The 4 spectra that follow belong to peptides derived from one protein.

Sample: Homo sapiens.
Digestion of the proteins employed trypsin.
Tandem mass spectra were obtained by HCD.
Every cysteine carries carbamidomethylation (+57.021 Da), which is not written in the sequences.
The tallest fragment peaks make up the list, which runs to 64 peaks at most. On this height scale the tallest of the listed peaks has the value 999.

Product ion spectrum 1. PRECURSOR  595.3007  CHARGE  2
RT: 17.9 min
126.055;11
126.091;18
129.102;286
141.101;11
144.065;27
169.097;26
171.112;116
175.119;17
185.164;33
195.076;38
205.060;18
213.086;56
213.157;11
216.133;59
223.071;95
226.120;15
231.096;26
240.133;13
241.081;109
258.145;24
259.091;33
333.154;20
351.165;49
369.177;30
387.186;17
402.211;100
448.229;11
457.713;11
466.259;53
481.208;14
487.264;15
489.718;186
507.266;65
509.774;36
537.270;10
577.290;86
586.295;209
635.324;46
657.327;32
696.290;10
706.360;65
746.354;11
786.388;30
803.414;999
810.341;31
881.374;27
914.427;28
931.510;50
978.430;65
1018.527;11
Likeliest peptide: (+42.01)-ESKPAQGQFR
Match probability: 99%
Alternative assignments: nothing close
Explained peaks:
int. PA-CO: 141.10
a1+: 144.07
int. PA: 169.10
y1+: 175.12
int. SK: 216.13
a2+: 231.10
b2-H2O+: 241.08
b2+: 259.09
int. GQF: 333.15
b3-H2O+: 369.18
b3+: 387.19
y7++: 402.21
y8++: 466.26
y4+: 507.27
y9++: 509.77
b5-H2O+: 537.27
precursor-H2O++: 586.30
y5+: 635.32
y6+: 706.36
y7-NH3+: 786.39
y7+: 803.41
y8+: 931.51

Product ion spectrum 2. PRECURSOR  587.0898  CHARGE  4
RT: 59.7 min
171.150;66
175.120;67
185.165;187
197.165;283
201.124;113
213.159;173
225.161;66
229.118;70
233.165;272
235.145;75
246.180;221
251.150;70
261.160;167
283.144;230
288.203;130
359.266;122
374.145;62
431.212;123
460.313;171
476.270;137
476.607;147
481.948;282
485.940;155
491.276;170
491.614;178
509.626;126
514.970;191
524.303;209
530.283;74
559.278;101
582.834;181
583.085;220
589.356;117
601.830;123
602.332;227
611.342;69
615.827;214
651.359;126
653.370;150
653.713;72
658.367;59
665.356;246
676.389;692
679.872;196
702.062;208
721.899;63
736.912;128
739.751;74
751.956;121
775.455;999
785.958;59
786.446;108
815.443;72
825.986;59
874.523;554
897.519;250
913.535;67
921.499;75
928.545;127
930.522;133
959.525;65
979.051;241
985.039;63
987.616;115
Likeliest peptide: KIFYGSFHKLHIVVSETLVK
Match probability: 99%
Alternative assignments: nothing close
Explained peaks:
int. IV-CO: 185.17
int. IV: 213.16
b2-NH3+: 225.16
int. IF-CO: 233.17
y2+: 246.18
int. LH: 251.15
int. IF: 261.16
y3+: 359.27
int. SETL: 431.21
y4+: 460.31
b12+++: 491.28
b12+++ 13C: 491.61
b13+++: 524.30
precursor-NH3++++: 582.83
precursor-NH3++++ 13C: 583.09
y5+: 589.36
b10-H2O++: 602.33
b10++: 611.34
y6+: 676.39
b11++: 679.87
y18+++: 702.06
y19+++: 739.75
y13++: 751.96
y7+: 775.46
b13++: 785.96
y8+: 874.52
y16++: 897.52
y17++: 979.05
b17-H2O++: 985.04
y9+: 987.62

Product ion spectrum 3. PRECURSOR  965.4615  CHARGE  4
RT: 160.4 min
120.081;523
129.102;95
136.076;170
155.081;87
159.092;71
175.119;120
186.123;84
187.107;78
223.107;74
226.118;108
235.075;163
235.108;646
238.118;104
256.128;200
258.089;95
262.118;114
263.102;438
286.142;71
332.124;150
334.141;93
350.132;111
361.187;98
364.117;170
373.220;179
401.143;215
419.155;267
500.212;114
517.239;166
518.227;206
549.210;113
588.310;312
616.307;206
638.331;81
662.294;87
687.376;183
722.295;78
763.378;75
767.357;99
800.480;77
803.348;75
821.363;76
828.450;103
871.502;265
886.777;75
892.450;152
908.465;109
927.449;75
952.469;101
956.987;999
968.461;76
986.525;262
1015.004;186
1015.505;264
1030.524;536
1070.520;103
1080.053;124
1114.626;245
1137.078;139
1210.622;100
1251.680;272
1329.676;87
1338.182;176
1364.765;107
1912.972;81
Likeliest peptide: DFSSVEGVSM(+15.99)EPGTFNVFPCYQLHKDALVSQPTR
Match probability: 99%
Alternative assignments: nothing close
Explained peaks:
Imm-F: 120.08
Imm-Y: 136.08
int. PG: 155.08
y1+: 175.12
int. SV: 187.11
int. QP: 226.12
int. SM(+15.99): 235.08
a2+: 235.11
int. PGT-H2O: 238.12
int. PGT: 256.13
int. PC: 258.09
int. FN: 262.12
b2+: 263.10
y5-NH3++: 286.14
b3-H2O+: 332.12
int. VSM(+15.99): 334.14
b3+: 350.13
int. FNV: 361.19
int. SM(+15.99)E: 364.12
y3+: 373.22
b4-H2O+: 419.16
int. PGTFN: 517.24
b5-H2O+: 518.23
int. PCYQ: 549.21
y5+: 588.31
int. PGTFNV: 616.31
y16+++: 638.33
int. PCYQL: 662.29
y6+: 687.38
b7+: 722.30
b8-H2O+: 803.35
b8+: 821.36
y14++: 828.45
y8+: 871.50
y23+++: 892.45
y15++: 908.47
y16++: 956.99
y9+: 986.53
y17++: 1030.52
y18++: 1080.05
y10+: 1114.63
y19++: 1137.08
y20++: 1210.62
y11+: 1251.68
y23-NH3++: 1329.68
y23++: 1338.18
y12+: 1364.77
y16+: 1912.97

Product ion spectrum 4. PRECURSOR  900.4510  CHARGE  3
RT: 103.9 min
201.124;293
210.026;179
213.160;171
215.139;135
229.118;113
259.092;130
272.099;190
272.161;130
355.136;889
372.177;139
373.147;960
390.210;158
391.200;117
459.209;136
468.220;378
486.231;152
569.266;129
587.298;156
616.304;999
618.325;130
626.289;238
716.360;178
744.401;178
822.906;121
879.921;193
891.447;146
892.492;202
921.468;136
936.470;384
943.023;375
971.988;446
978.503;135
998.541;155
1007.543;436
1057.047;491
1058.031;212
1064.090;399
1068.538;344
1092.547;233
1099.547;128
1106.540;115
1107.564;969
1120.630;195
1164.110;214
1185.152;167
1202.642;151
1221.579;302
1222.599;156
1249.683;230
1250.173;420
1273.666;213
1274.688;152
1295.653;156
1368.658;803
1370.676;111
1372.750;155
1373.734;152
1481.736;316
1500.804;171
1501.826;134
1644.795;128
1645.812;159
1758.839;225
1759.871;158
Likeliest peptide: (+43.01)-GGNTLTGLALNYIFENSFKPEAGSR
Match probability: 99%
Alternative assignments: nothing close
Explained peaks:
int. TL: 215.14
b3+: 272.10
int. LTG: 272.16
b4-H2O+: 355.14
b4+: 373.15
y4+: 390.21
int. LNY: 391.20
b5-H2O+: 468.22
b5+: 486.23
b6-H2O+: 569.27
y6+: 616.30
b7-H2O+: 626.29
y7+: 744.40
y14++: 822.91
y15++: 879.92
y16++: 936.47
y17++: 971.99
y9+: 978.50
y19++: 1057.05
y10+: 1092.55
y20++: 1107.56
y21++: 1164.11
y11+: 1221.58
y12+: 1368.66
y13+: 1481.74
y14+: 1644.80
y14+ 13C: 1645.81
y15+: 1758.84

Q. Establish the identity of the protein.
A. Collagen alpha-1(XIV) chain (COL14A1, Q05707).